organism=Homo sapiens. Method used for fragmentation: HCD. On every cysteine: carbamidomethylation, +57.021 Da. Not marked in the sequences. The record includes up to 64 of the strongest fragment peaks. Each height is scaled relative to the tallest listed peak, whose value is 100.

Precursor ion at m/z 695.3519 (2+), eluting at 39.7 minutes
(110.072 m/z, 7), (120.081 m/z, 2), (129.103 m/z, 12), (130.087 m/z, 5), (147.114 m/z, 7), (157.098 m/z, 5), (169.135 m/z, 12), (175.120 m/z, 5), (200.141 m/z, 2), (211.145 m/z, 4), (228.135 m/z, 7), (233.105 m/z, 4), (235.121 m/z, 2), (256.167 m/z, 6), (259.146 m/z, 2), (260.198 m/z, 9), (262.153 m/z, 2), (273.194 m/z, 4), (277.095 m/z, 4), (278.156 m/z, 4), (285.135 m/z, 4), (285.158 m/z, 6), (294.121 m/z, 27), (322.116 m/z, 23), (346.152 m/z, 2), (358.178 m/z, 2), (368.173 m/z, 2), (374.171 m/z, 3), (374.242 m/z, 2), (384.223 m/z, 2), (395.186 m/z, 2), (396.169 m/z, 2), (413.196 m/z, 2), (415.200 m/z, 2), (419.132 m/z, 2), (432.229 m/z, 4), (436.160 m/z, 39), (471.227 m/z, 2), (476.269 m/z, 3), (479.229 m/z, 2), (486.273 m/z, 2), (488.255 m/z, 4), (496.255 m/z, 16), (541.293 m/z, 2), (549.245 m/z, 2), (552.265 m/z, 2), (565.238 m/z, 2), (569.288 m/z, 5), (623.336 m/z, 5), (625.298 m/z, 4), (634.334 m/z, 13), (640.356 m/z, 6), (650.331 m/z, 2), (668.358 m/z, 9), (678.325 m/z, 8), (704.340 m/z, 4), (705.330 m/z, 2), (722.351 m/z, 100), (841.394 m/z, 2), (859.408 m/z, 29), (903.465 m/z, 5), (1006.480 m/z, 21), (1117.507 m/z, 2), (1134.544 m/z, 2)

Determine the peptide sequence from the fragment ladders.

The 2+ precursor ion, m/z 695.3519, has neutral mass 1388.689 Da.

With water plus a proton (19.018) as the starting point, the y ladder from the C-terminus reads:
y1 175.120: +156.102 = R
y2 262.153: +87.033 = S
y4 496.255: +234.102 = possibly A + Y, or F + S, or H + P (order not shown)
y5 625.298: +129.043 = E
y6 722.351: +97.053 = P
y7 859.408: +137.057 = H
y8 1006.480: +147.072 = F
y9 1134.544: +128.064 = Q
Remaining mass between the last y ion and MH+: 255.15 = possibly R + V (order not shown)

The b series is read from the N-terminus and starts from a proton (1.007):
b 157.098: +156.091 = possibly R, or G + V (order not shown)
b 256.167: +99.069 = V
b 384.223: +128.056 = Q
b 668.358: +284.135 = possibly F + H (order not shown)

Partial sequence: <gap 156.091>VQFHPE<gap 234.102>SR.

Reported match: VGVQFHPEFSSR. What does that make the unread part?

- VG: calculated 156.090, observed 156.091
- FS: calculated 234.100, observed 234.102
Peptide mass: 1388.684 Da (calculated).

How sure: very high, 99%
Peak labels: y1 (175.120); y2 (262.153); y4 (496.255); y5 (625.298); y6 (722.351); y7 (859.408); y8 (1006.480); y9 (1134.544); b2 (157.098); b3 (256.167); b4 (384.223); b6 (668.358); y4-17 (479.229); y6-18 (704.340); y6-17 (705.330); y7-18 (841.394); y9-17 (1117.507); a2 (129.103); a6 (640.356); int(VQ-28) (200.141); int(VQ) (228.135); int(HP) (235.121); int(FH) (285.135); int(GVQ) (285.158); int(PEF) (374.171); int(QFH) (413.196); int(GVQF) (432.229); immonium H (110.072); immonium F (120.081)